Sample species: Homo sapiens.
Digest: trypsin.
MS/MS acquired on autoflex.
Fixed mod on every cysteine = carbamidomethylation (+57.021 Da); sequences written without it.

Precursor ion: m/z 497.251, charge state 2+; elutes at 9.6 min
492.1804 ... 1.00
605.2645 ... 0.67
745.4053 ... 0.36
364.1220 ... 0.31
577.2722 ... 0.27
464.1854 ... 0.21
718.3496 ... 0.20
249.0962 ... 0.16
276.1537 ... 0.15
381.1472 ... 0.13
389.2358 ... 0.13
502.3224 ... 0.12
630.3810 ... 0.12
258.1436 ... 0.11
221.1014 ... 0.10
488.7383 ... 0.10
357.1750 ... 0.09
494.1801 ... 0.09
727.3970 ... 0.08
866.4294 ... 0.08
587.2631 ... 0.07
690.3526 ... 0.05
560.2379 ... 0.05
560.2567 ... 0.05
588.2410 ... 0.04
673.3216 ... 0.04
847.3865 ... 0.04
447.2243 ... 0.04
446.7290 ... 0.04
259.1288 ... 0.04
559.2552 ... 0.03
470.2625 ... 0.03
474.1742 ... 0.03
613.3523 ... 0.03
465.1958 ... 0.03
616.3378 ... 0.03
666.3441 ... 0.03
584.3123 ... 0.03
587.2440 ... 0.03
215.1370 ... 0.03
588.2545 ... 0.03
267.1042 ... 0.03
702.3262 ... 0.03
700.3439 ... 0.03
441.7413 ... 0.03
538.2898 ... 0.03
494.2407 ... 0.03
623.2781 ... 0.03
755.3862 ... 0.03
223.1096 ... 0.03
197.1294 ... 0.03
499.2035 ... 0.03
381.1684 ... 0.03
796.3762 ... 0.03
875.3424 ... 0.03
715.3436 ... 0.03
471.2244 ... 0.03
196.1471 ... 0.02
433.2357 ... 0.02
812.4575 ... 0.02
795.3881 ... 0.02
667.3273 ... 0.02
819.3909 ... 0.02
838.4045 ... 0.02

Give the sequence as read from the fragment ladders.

Precursor (2+) at m/z 497.251: neutral mass 992.487 Da.

For the y series, read from the C-terminus and start from water plus a proton (19.018):
y2 276.1537: +257.1359 = maybe A + W, or E + K, or R + T; order not shown
y3 389.2358: +113.0821 = L/I
y4 502.3224: +113.0866 = L/I
y5 630.3810: +128.0586 = Q
y6 745.4053: +115.0243 = D
Remaining mass between the last y ion and MH+: 248.09 = maybe M(+15.99) + T; order not shown

b series from the N-terminal end, starting value H+ (1.007):
b2 249.0962: +248.0889 = maybe M(+15.99) + T; order not shown
b3 364.1220: +115.0258 = D
b4 492.1804: +128.0584 = Q
b5 605.2645: +113.0841 = L/I
b6 718.3496: +113.0851 = L/I
b7 847.3865: +129.0369 = E
Mass difference, last b ion to MH+ minus H2O: 128.10 = K

Result: {248.0889}DQLLEK, incomplete where a mass is shown. Mass does not tell L from I, so L stands for either.

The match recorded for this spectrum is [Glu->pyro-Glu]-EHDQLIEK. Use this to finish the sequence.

248.0889 Da is [Glu->pyro-Glu]-EH, whose residues add up to 248.091.
Whole peptide: calculated 992.493 Da, measured 992.487.

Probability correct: 0.90
What each peak is:
- b4, 492.1804
- b5, 605.2645
- y6, 745.4053
- b3, 364.1220
- a5, 577.2722
- a4, 464.1854
- b6, 718.3496
- b2, 249.0962
- y2, 276.1537
- internal HDQ, 381.1472
- y3, 389.2358
- y4, 502.3224
- y5, 630.3810
- y2-18, 258.1436
- a2, 221.1014
- p-17(2+), 488.7383
- internal DQL, 357.1750
- y6-18, 727.3970
- b5-18, 587.2631
- a6, 690.3526
- b5-17, 588.2410
- b7, 847.3865
- y2-17, 259.1288
- b4-18, 474.1742
- y5-17, 613.3523
- b6-18, 700.3439
- y7(2+), 441.7413
- a7, 819.3909